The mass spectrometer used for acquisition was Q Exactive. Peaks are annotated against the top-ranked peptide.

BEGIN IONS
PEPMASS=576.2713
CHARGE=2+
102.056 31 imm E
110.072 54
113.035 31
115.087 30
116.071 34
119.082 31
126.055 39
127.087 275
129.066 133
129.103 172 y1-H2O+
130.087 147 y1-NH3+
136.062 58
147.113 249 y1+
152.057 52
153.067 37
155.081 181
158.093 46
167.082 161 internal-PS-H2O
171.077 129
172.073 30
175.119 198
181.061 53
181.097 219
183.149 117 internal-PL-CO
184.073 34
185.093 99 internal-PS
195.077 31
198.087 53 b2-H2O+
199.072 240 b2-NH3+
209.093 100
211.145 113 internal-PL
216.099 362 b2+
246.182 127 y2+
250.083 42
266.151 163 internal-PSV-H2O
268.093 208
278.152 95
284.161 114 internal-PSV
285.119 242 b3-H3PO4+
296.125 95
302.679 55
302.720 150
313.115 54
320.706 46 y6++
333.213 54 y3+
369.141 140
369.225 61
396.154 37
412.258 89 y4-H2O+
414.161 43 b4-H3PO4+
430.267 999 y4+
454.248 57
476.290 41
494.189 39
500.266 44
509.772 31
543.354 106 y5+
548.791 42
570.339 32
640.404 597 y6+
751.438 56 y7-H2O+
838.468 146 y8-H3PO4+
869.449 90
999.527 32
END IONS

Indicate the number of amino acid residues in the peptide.
Residue count: 10.

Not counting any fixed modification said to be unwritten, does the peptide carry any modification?
Yes. To report: phosphorylation on S3.

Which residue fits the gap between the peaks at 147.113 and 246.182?
The step is 99.069; valine (V) has residue mass 99.068 and matches it.

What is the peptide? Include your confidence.
TNS[Phospho]EPLPSVK, probability 0.99

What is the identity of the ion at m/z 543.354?
The signal at m/z 543.354 is annotated y5+: the last 5 residues (LPSVK), charge 1+.

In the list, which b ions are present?
b2.

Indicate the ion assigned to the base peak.
m/z 430.267 is labelled y4+, which refers to the last 4 residues (PSVK), charge 1+.